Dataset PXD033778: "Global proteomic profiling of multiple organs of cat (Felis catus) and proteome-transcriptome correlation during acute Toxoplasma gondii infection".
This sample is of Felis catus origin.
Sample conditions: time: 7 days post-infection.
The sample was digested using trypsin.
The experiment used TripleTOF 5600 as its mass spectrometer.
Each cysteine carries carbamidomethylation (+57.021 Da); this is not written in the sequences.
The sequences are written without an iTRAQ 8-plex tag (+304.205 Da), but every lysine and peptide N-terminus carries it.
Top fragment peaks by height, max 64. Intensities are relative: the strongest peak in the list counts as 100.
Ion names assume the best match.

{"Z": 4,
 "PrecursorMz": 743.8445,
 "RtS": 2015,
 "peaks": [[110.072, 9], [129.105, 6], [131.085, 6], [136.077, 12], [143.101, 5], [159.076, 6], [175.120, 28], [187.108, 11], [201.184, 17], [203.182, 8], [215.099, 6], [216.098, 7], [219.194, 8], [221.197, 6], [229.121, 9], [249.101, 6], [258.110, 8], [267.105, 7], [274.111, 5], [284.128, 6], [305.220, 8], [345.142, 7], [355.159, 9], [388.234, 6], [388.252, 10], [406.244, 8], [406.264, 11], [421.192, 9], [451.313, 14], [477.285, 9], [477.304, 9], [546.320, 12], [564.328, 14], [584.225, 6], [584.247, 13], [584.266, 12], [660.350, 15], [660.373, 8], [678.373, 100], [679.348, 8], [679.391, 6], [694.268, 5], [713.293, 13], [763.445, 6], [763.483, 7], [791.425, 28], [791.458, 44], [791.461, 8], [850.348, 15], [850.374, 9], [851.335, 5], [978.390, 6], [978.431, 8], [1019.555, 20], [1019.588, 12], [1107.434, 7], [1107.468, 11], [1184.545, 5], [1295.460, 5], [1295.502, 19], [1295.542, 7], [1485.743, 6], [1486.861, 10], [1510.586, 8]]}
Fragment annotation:
175.120 → y(1)
421.192 → y(3)
584.247 → y(4)
713.293 → y(5)
850.348 → y(6)
284.128 → y(6)+++
1107.468 → y(8)
1295.502 → y(10)
1510.586 → y(12)
406.264 → b(1)
477.304 → b(2)
564.328 → b(3)
678.373 → b(4)
791.458 → b(5)
1019.555 → b(7)
546.320 → b(3)-H2O
660.373 → b(4)-H2O
159.076 → int. AS
187.108 → int. VS
216.098 → int. SQ
258.110 → int. EQ
345.142 → int. SAAD
110.072 → H immonium
136.077 → Y immonium
Best hit: TASNIIDVSAADSQGMEQHEYMDR (confidence 0.99)
PTMs: only the fixed ones | Elemental formula: C115[13C]7H194N35[15N]O46S2 | Monoisotopic mass: 2971.3595 Da | Precursor error: -3.5 ppm | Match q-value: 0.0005 | Protein match: Ragulator complex protein LAMTOR1 (LAMTOR1, A0ABI8A7S9) | Protein positions: 61-84 | Organism: Felis catus | Neutral mass: 2971.349 Da